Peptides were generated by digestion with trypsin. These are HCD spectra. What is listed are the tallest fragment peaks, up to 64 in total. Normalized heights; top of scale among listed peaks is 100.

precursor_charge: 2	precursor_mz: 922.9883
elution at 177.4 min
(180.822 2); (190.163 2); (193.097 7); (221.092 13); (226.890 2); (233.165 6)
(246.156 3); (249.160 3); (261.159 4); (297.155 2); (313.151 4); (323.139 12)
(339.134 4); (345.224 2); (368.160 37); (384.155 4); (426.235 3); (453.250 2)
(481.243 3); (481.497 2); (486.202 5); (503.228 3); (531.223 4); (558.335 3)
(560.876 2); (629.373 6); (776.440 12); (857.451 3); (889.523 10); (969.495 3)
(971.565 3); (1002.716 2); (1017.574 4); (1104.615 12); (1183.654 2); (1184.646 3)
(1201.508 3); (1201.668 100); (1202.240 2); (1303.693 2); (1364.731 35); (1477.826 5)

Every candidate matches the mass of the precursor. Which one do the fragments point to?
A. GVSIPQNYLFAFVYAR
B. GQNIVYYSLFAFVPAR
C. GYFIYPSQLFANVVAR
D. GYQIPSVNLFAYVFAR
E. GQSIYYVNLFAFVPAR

The answer is C. The number of matched b and y ions is 1 for A, 1 for B, 14 for C, 2 for D and 1 for E.

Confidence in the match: 0.99
Peak annotations: y_2 246.16 | y_3 345.22 | y_5 558.34 | y_6 629.37 | y_7 776.44 | y_8 889.52 | y_9 1017.57 | y_10 1104.62 | y_11 1201.67 | y_12 1364.73 | y_13 1477.83 | b_2 221.09 | b_3 368.16 | b_4 481.24 | y_11-H2O 1183.65 | y_11-NH3 1184.65 | a_2 193.10 | a_4 453.25 | int. FI-CO 233.17 | int. FI 261.16 | int. PSQ 313.15 | int. PSQL 426.24